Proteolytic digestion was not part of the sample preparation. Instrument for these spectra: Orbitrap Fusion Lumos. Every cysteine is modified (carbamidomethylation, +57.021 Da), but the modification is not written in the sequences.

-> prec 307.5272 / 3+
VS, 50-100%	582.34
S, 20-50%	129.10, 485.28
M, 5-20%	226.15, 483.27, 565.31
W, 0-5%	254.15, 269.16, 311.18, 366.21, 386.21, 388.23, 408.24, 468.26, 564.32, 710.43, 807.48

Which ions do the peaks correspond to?
388.23 = y4, 485.28 = y5, 582.34 = y6, 710.43 = y7, 807.48 = y8, 468.26 = y5-17, 565.31 = y6-17, 226.15 = int. PK, 311.18 = int. PGR, 408.24 = int. PPGR

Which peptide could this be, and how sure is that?
  LPKPPGRGV [99%]